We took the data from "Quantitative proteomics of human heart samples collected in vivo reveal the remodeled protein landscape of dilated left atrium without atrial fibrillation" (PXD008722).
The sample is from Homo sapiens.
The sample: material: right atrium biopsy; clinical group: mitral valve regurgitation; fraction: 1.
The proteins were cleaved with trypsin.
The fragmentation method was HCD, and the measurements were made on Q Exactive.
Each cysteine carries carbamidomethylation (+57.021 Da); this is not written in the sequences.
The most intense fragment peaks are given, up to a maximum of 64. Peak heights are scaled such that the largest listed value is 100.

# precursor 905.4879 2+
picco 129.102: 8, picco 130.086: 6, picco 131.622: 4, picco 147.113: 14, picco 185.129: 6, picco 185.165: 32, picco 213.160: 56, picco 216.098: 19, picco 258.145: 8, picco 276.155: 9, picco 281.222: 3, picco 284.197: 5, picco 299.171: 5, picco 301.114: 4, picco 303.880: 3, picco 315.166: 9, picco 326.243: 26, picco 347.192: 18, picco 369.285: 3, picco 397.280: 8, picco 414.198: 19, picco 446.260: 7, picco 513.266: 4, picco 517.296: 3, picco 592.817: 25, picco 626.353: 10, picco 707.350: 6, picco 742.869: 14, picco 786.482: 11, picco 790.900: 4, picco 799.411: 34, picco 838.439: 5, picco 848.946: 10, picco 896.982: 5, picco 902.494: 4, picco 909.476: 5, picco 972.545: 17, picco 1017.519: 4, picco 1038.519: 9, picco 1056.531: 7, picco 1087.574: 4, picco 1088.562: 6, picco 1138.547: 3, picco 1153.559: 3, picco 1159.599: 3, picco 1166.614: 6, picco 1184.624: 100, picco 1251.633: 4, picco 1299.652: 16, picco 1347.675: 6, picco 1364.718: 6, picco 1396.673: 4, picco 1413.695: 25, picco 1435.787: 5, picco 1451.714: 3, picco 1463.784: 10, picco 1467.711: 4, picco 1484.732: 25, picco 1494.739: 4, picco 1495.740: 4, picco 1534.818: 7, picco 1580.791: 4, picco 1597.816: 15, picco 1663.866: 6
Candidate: IVLANDPDADRLAVAEK
How sure: near certain
Modifications: none | Theoretical neutral mass: 1808.9632 Da | Error: -1.1 ppm | Share of listed intensity explained: 85% | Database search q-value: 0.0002 | Order taken from the database: A9-D10, R11-L12
Fragment ions:
147.113: y1
276.155: y2
347.192: y3
446.260: y4
517.296: y5
786.482: y7
972.545: y9
1087.574: y10
1184.624: y11
592.817: y11(2+)
1299.652: y12
1413.695: y13
707.350: y13(2+)
1484.732: y14
742.869: y14(2+)
1597.816: y15
799.411: y15(2+)
848.946: y16(2+)
213.160: b2
326.243: b3
397.280: b4
626.353: b6
1364.718: b13
1463.784: b14
1534.818: b15
1663.866: b16
129.102: y1-H2O
130.086: y1-NH3
258.145: y2-H2O
1166.614: y11-H2O
1396.673: y13-NH3
1467.711: y14-NH3
1580.791: y15-NH3
790.900: y15-NH3(2+)
185.165: a2
369.285: a4
1435.787: a14
896.982: p-NH3(2+)
185.129: LA internal
284.197: VLA internal
299.171: LAN internal
301.114: AND internal
414.198: LAND internal